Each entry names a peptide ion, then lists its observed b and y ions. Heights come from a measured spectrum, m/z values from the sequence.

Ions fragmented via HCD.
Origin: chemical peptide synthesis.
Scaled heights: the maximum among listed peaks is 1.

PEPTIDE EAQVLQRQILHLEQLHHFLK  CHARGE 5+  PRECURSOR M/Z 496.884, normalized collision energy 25
147.11		0.65 (y1)
201.09		0.13 (b2)
260.20		0.12 (y2)
272.67		0.41 (y4++)
329.15		0.06 (b3)
341.20		0.19 (y5++)
388.89		0.07 (y9+++)
407.27		0.17 (y3)
413.23		0.06 (b7++)
434.58		0.34 (y10+++)
472.27		0.27 (y11+++)
477.28		0.07 (b12+++)
509.96		0.15 (y12+++)
526.29		0.27 (y8++)
544.32		0.45 (y4)
552.65		0.12 (y13+++)
582.83		0.67 (y9++)
604.68		0.17 (y14+++)
647.37		0.47 (y15+++)
651.36		1.00 (y10++)
681.38		0.10 (y5)
685.07		0.55 (y16+++)
707.90		0.18 (y11++)
718.09		0.27 (y17+++)

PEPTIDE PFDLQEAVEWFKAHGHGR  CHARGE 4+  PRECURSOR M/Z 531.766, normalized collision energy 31
175.12		0.25 (y1)
245.13		0.14 (b2)
360.16		0.38 (b3)
381.71		0.19 (y7++)
426.22		0.16 (y4)
441.90		0.22 (y11+++)
455.24		0.37 (y8++)
473.24		0.14 (b4)
548.28		1.00 (y9++)
563.28		0.26 (y5)
601.30		0.16 (b5)
612.80		0.98 (y10++)
627.31		0.17 (y16+++)
634.32		0.27 (y6)
662.34		0.72 (y11++)
697.86		0.78 (y12++)
730.34		0.46 (b6)
762.38		0.53 (y13++)
801.38		0.25 (b7)

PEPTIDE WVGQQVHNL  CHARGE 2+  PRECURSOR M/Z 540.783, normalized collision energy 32
132.10		0.06 (y1)
246.14		0.07 (y2)
286.15		0.16 (b2)
343.18		0.03 (b3)
383.20		0.56 (y3)
471.24		0.03 (b4)
475.24		0.03 (b8++)
482.27		0.13 (y4)
610.33		0.07 (y5)
738.39		0.03 (y6)
795.41		1.00 (y7)
894.48		0.27 (y8)

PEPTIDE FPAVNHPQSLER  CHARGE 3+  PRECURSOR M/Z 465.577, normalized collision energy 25
175.12		0.04 (y1)
245.13		0.10 (b2)
304.16		0.01 (y2)
316.17		0.02 (b3)
333.67		0.01 (b6++)
365.20		0.45 (y6++)
415.23		0.01 (b4)
433.73		0.03 (y7++)
446.23		0.01 (b8++)
490.75		0.09 (y8++)
504.28		0.06 (y4)
529.28		0.01 (b5)
540.28		0.16 (y9++)
546.29		0.01 (b10++)
575.80		1.00 (y10++)
610.81		0.01 (b11++)
624.33		0.72 (y11++)
632.34		0.03 (y5)
666.34		0.09 (b6)
729.39		0.15 (y6)
866.45		0.02 (y7)
980.49		0.01 (y8)

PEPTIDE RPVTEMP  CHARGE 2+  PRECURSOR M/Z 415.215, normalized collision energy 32
116.07		1.00 (y1)
247.11		0.06 (y2)
254.16		0.02 (b2)
353.23		0.02 (b3)
454.28		0.04 (b4)
583.32		0.97 (b5)
714.36		0.33 (b6)

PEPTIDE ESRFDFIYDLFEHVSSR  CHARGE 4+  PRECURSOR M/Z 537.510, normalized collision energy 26
175.12		0.01 (y1)
262.15		0.01 (y2)
293.16		0.02 (y5++)
349.18		0.05 (y3)
357.68		0.02 (y6++)
391.68		0.03 (b6++)
418.20		0.10 (y10+++)
431.21		0.09 (y7++)
448.25		0.04 (y4)
455.90		0.02 (y11+++)
487.76		0.19 (y8++)
545.27		0.35 (y9++)
585.31		0.07 (y5)
626.80		1.00 (y10++)
635.28		0.09 (b5)
644.32		0.01 (y15+++)
673.33		0.01 (y16+++)
683.34		0.09 (y11++)
714.35		0.08 (y6)
756.88		0.01 (y12++)
782.35		0.37 (b6)
861.42		0.06 (y7)
895.43		0.13 (b7)
974.51		0.02 (y8)
1089.53		0.01 (y9)
1173.52		0.01 (b9)

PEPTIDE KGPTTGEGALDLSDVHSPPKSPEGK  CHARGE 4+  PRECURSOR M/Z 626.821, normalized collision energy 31
147.11		0.10 (y1)
186.12		0.04 (b2)
204.13		0.14 (y2)
215.62		0.02 (y4++)
364.68		0.08 (b8++)
384.22		0.02 (b4)
400.20		0.06 (b9++)
420.23		0.05 (y8++)
430.23		0.12 (y4)
455.57		0.03 (y13+++)
456.74		0.04 (b10++)
485.27		0.04 (b5)
493.26		0.08 (y14+++)
514.26		0.12 (b11++)
517.26		0.12 (y5)
531.60		0.06 (y15+++)
532.28		0.20 (y10++)
569.30		0.11 (y16+++)
581.81		0.16 (y11++)
620.64		0.12 (b19+++)
639.33		0.18 (y12++)
671.34		0.08 (b7)
682.84		0.63 (y13++)
728.36		0.34 (b8)
739.39		0.45 (y14++)
742.41		0.08 (y7)
796.90		1.00 (y15++)
799.39		0.74 (b9)
839.46		0.31 (y8)
853.44		0.26 (y16++)
912.48		0.06 (b10)
917.47		0.04 (y18++)
926.49		0.17 (y9)
1027.51		0.18 (b11)
1063.55		0.05 (y10)

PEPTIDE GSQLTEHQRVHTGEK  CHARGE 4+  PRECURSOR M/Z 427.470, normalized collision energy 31
145.06		0.32 (b2)
147.11		0.39 (y1)
167.09		0.01 (y3++)
217.62		0.02 (y4++)
273.12		0.06 (b3)
276.16		0.04 (y2)
276.16		0.04 (y7+++)
333.18		0.16 (y3)
364.53		0.17 (y9+++)
377.18		0.02 (b7++)
386.20		0.02 (b4)
407.54		0.09 (y10+++)
413.73		0.12 (y7++)
434.22		0.28 (y4)
441.23		0.73 (y11+++)
458.90		0.01 (b12+++)
477.76		0.40 (y8++)
478.92		0.76 (y12+++)
487.25		0.02 (b5)
520.92		0.06 (b14+++)
521.61		0.02 (y13+++)
546.29		0.73 (y9++)
571.28		0.12 (y5)
610.81		0.57 (y10++)
661.33		1.00 (y11++)
670.35		0.05 (y6)
717.88		0.13 (y12++)
826.45		0.03 (y7)
954.51		0.04 (y8)

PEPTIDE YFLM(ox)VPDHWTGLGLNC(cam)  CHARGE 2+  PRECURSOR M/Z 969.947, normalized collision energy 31
179.05		0.43 (y1)
293.09		1.00 (y2)
311.14		0.60 (b2)
424.22		0.40 (b3)
463.20		0.19 (y4)
571.26		0.27 (b4)
1057.49		0.18 (y9)
1269.57		0.34 (y11)
1533.72		0.17 (b13)

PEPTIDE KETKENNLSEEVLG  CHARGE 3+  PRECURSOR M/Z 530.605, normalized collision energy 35
189.12		1.00 (y2)
258.14		0.07 (b2)
288.19		0.01 (y3)
359.19		0.11 (b3)
365.69		0.01 (b6++)
422.71		0.04 (b7++)
479.25		0.08 (b8++)
522.77		0.09 (b9++)
587.29		0.33 (b10++)
616.33		0.03 (b5)
651.81		0.80 (b11++)
701.35		0.15 (b12++)
730.37		0.03 (b6)
731.36		0.02 (y13++)
844.42		0.06 (b7)
957.50		0.09 (b8)
1044.53		0.05 (b9)
1173.57		0.03 (b10)
1302.62		0.05 (b11)

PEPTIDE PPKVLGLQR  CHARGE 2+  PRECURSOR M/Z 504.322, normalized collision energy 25
175.12		0.09 (y1)
195.11		0.05 (b2)
323.21		0.06 (b3)
407.27		0.22 (y7++)
422.28		0.05 (b4)
455.80		1.00 (y8++)
473.28		0.12 (y4)
535.36		0.04 (b5)
586.37		0.29 (y5)
685.44		0.20 (y6)
813.53		0.14 (y7)
833.52		0.01 (b8)
910.58		0.17 (y8)

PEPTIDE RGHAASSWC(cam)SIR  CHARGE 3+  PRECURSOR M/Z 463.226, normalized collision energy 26
175.12		0.13 (y1)
176.10		0.13 (b3++)
211.62		0.63 (b4++)
247.14		0.54 (b5++)
268.14		0.06 (y4++)
288.20		0.05 (y2)
290.65		0.27 (b6++)
334.17		0.13 (b7++)
351.19		0.54 (b3)
361.18		0.11 (y5++)
375.24		0.33 (y3)
404.69		0.07 (y6++)
422.23		0.21 (b4)
427.21		0.06 (b8++)
448.21		0.02 (y7++)
493.26		0.22 (b5)
535.27		1.00 (y4)
580.30		0.17 (b6)
667.33		0.34 (b7)
721.35		0.61 (y5)
808.38		0.34 (y6)
853.41		0.08 (b8)
895.41		0.57 (y7)
966.45		0.12 (y8)